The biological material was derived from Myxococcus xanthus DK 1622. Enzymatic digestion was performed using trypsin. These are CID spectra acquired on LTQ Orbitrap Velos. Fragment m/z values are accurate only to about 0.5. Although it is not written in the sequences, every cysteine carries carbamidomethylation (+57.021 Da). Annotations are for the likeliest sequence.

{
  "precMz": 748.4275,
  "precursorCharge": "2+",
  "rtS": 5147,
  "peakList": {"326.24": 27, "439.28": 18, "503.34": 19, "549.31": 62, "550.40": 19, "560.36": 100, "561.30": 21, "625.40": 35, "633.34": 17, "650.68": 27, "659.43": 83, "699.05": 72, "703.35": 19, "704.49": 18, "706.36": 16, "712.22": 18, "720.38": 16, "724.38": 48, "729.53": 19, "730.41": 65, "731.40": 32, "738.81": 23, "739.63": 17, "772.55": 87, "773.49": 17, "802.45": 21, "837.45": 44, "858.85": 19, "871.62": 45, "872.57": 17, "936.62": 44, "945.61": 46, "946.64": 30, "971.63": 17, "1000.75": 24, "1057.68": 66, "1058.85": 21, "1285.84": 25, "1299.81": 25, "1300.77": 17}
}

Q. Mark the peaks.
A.
mz,ion
560.36,y6
772.55,y8
659.43,y7
1057.68,y11
724.38,b7
871.62,y9
837.45,b8
936.62,b9
625.40,b6
326.24,b3
1285.84,y13
1000.75,y10
561.30,y6 iso1
1058.85,y11 iso1
503.34,y5
439.28,b4
872.57,y9 iso1
773.49,y8 iso1
706.36,b7-H2O

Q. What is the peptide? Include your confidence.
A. PLDLGEVIVGGTVAR, 99%

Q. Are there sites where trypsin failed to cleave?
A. Zero.